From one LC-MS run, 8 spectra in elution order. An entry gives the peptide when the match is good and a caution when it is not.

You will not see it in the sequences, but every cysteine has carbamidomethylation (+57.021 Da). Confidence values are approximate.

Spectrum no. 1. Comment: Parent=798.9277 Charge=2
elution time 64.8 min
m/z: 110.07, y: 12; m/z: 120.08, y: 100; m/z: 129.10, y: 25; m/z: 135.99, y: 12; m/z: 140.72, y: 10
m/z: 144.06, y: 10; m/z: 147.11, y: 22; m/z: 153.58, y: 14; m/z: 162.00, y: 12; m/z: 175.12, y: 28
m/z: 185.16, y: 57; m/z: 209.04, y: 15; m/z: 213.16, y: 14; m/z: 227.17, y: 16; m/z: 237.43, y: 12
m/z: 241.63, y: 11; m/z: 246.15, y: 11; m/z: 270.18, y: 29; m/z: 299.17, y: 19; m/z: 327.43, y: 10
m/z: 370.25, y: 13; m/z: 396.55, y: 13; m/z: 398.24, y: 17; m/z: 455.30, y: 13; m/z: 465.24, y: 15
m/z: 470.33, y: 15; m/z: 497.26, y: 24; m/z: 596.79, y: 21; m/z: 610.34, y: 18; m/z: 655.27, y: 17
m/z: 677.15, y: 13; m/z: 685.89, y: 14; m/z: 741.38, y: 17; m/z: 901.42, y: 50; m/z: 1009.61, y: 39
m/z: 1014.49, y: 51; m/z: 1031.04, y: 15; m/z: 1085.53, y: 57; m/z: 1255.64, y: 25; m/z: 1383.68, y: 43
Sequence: IVGAGLAICMIGGHAR isolated at M+1
Certainty: 99%
Could also be: none
Assignments: {"110.07": "Imm-H", "175.12": "y1", "185.16": "a2", "213.16": "b2", "246.15": "y2", "270.18": "b3", "299.17": "int. GAGL", "370.25": "a5", "398.24": "b5", "497.26": "y5", "610.34": "y6", "741.38": "y7", "901.42": "y8", "1014.49": "y9", "1085.53": "y10", "1255.64": "y12", "1383.68": "y14"}

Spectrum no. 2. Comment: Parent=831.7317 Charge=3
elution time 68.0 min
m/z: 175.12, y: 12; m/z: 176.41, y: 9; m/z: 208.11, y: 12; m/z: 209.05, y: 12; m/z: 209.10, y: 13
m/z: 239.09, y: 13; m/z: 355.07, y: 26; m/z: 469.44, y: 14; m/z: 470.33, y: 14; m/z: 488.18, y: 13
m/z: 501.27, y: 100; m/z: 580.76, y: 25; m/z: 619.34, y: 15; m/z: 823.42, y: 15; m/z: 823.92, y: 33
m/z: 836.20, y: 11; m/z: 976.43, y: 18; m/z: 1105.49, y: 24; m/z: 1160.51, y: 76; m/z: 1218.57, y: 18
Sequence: AHPAIQWEGDLIPSGESSDPAASR isolated at M+2
Certainty: 90%
Could also be: none
Assignments: {"175.12": "y1", "209.10": "b2", "501.27": "y5", "580.76": "y12^2+", "976.43": "y10", "1105.49": "b10", "1160.51": "y12", "1218.57": "b11"}

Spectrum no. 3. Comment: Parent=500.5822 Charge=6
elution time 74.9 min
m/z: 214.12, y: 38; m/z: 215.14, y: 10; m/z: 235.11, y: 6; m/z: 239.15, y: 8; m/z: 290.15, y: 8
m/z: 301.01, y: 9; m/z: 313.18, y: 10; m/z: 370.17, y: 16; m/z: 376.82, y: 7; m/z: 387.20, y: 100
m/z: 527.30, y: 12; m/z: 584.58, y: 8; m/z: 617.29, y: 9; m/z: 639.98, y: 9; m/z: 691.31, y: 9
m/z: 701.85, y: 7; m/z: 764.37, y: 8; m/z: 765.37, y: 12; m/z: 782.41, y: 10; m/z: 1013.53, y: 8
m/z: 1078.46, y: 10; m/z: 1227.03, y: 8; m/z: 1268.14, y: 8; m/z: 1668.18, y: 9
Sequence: AVVNVWGKPPYHHSEFTHFFVMPDR isolated at M+1
Certainty: 60%
Could also be: none
Assignments: {"290.15": "y2", "313.18": "int. VVN", "370.17": "y3-NH3", "387.20": "y3", "764.37": "y6"}

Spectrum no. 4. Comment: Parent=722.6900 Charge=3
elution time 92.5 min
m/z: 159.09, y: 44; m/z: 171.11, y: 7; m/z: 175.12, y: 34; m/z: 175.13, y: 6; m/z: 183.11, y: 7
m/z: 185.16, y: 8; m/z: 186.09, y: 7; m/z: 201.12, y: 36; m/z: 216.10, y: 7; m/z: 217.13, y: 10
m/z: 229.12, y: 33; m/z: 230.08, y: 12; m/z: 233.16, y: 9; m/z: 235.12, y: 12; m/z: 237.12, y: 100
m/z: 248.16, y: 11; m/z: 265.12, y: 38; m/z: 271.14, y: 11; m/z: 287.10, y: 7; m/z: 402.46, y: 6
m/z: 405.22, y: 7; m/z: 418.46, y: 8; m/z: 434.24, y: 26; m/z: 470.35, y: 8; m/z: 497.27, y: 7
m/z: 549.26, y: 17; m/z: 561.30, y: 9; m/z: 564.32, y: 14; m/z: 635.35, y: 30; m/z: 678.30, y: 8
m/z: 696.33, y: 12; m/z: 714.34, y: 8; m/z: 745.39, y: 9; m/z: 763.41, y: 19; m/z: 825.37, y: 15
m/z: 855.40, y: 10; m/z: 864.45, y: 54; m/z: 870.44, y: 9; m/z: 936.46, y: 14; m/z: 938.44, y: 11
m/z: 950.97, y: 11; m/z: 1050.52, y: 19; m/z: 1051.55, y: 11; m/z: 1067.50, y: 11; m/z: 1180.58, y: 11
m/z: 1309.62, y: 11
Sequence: TYIAAAQHELELFEDSTAR isolated at M+1
Certainty: 99%
Could also be: none
Assignments: {"175.12": "y1", "237.12": "a2", "265.12": "b2", "271.14": "int. AAQ", "434.24": "y4", "549.26": "y5", "678.30": "y6", "825.37": "y7", "950.97": "y17^2+", "1067.50": "y9", "1180.58": "y10", "1309.62": "y11"}

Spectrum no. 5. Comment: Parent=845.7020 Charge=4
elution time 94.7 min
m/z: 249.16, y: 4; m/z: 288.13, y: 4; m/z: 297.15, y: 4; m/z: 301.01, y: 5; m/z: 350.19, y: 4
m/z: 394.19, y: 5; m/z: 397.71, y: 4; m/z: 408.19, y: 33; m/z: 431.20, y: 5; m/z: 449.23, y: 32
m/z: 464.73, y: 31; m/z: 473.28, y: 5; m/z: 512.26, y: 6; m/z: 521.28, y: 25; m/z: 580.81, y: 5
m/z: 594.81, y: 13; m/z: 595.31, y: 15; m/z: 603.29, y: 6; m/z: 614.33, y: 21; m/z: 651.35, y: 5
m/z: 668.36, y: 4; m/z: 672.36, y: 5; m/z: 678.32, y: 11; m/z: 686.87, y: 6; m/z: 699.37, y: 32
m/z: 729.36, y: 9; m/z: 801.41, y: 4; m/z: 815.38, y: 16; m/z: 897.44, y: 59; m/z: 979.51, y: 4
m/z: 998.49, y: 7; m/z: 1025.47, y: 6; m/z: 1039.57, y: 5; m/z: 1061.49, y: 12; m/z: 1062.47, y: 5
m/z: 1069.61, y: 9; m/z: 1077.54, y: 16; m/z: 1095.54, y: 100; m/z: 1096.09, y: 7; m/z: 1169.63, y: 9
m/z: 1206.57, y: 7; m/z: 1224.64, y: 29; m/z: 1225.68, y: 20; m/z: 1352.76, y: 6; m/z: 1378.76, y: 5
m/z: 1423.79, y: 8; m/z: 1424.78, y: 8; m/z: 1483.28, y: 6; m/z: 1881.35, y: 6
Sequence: HGPVATDHILFIAAGAFHVAKPSDLIPELQGR isolated at M+2
Certainty: 90%
Could also be: none
Assignments: {"350.19": "y6^2+", "408.19": "b8^2+", "464.73": "b9^2+", "473.28": "y4", "521.28": "b10^2+", "594.81": "b11^2+", "595.31": "b11^2+ 13C", "651.35": "b12^2+", "668.36": "y12-NH3^2+", "678.32": "b7", "686.87": "b13^2+", "699.37": "y6", "815.38": "b8", "1169.63": "b23^2+", "1224.64": "y11", "1225.68": "y23^2+", "1352.76": "y12", "1423.79": "y13", "1424.78": "y13 13C"}

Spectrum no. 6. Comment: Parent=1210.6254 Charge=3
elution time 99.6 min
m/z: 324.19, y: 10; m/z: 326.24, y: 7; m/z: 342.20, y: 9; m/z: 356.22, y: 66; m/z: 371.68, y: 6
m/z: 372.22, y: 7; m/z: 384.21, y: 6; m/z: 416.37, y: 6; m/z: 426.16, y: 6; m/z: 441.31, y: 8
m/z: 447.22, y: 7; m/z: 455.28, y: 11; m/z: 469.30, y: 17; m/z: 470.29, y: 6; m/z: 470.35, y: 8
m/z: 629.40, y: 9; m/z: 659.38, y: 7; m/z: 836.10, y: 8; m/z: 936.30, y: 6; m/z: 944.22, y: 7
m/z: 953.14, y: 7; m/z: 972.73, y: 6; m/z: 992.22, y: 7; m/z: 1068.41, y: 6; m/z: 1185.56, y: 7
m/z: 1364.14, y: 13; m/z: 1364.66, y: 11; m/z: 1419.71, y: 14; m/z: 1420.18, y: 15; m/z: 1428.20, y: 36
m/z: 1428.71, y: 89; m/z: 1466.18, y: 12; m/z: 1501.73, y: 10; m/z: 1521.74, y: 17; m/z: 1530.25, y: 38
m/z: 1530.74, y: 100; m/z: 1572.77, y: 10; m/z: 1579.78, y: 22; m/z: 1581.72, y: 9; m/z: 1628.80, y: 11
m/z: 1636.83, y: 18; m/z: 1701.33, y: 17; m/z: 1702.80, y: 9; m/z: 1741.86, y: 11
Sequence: LLELVGFPAIIRPSFTMGGTGGNIAYNREEFEK isolated at M+3
Certainty: 60%
Could also be: none
Assignments: {"324.19": "int. ELV-H2O", "342.20": "int. ELV", "356.22": "b3", "441.31": "a4", "455.28": "int. LELV", "469.30": "b4", "1185.56": "y9", "1419.71": "y26-NH3^2+", "1428.20": "y26^2+", "1428.71": "y26^2+ 13C", "1501.73": "y27^2+", "1521.74": "y28-NH3^2+", "1530.25": "y28^2+", "1530.74": "y28^2+ 13C", "1579.78": "y29^2+"}

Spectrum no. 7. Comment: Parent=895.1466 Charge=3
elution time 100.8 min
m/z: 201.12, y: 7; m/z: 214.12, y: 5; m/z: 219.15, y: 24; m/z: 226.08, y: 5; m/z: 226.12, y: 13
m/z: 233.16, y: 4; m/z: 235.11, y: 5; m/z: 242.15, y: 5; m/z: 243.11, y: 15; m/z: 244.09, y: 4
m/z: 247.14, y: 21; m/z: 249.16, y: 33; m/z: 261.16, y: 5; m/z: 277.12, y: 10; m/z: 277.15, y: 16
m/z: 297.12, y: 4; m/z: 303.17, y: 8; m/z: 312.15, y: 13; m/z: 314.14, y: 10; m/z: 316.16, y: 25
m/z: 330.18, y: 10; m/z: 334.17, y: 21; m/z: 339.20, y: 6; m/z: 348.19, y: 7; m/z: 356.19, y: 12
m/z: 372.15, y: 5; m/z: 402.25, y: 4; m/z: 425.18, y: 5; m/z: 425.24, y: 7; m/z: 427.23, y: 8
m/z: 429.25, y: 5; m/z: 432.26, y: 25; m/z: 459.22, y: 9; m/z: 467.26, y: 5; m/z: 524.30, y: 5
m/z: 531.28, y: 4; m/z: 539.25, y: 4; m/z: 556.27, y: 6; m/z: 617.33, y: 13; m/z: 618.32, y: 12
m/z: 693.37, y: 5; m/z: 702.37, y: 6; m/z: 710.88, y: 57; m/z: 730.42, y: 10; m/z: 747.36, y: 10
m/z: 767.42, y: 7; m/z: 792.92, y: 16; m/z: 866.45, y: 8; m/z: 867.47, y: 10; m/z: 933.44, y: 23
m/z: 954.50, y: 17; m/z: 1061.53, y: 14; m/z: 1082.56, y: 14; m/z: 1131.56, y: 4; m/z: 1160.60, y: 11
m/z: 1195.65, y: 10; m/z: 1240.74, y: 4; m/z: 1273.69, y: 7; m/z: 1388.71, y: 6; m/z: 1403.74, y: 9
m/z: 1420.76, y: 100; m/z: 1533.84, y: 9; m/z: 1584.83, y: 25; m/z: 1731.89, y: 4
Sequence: VFSLFEANQLIPQLQSHLSQVQR isolated at M+1
Certainty: 98%
Could also be: none
Assignments: {"201.12": "int. SL", "219.15": "a2", "226.12": "int. PQ", "233.16": "int. LF-CO", "235.11": "int. FS", "242.15": "int. QL", "243.11": "int. NQ", "247.14": "b2", "261.16": "int. LF", "277.12": "int. FE", "303.17": "y2", "314.14": "int. ANQ", "316.16": "b3-H2O", "330.18": "int. FSL-H2O", "334.17": "b3", "339.20": "int. IPQ", "348.19": "int. FSL", "356.19": "int. NQL", "402.25": "y3", "425.24": "y7-H2O^2+", "427.23": "int. ANQL", "429.25": "b4-H2O", "467.26": "int. PQLQ", "617.33": "y5", "702.37": "y12-NH3^2+", "710.88": "y12^2+", "730.42": "y6", "767.42": "y13^2+", "867.47": "y7", "954.50": "y8", "1082.56": "y9", "1195.65": "y10", "1403.74": "y12-NH3", "1420.76": "y12", "1533.84": "y13"}

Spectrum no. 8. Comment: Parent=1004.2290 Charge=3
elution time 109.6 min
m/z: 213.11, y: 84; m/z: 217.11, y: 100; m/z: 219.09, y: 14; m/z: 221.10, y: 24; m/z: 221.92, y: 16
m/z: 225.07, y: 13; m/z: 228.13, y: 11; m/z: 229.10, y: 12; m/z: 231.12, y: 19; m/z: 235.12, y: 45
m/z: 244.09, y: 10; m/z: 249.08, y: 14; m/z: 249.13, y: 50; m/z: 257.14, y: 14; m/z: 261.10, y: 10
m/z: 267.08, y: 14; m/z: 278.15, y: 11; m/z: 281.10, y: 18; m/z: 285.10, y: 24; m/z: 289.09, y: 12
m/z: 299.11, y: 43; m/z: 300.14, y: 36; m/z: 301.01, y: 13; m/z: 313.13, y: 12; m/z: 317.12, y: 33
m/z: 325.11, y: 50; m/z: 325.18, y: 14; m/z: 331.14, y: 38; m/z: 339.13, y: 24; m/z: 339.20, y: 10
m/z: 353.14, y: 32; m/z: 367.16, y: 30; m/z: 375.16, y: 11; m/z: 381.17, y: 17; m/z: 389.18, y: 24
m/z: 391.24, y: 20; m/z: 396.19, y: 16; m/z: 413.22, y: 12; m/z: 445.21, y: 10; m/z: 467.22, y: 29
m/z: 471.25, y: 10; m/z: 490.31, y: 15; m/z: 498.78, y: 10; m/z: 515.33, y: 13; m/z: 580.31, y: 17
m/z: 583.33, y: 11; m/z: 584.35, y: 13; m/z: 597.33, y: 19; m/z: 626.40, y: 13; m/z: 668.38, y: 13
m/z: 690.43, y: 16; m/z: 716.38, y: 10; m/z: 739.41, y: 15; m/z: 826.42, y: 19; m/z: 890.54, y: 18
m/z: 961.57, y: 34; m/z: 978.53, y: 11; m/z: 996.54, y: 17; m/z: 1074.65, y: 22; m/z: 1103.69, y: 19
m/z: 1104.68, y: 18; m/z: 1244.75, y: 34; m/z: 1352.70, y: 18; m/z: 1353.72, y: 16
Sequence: QVGQAIAASGILDQPMALGILAVTSLVLMK isolated at M+2
Certainty: 95%
Could also be: none
Assignments: {"228.13": "b2", "278.15": "y2", "300.14": "int. PMA", "391.24": "y3", "396.19": "b4-NH3", "413.22": "b4", "467.22": "b5-NH3", "490.31": "y4", "580.31": "b6-NH3", "583.33": "int. PMALGI", "597.33": "b6", "668.38": "b7", "690.43": "y6", "739.41": "b8", "826.42": "b9", "890.54": "y8", "961.57": "y9", "978.53": "b11-H2O", "996.54": "b11", "1074.65": "y10", "1244.75": "y12", "1352.70": "b14"}

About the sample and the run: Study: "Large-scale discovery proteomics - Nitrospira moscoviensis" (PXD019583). Sample from Nitrospira moscoviensis. The peptides result from digestion with trypsin. Spectra were acquired on Q Exactive.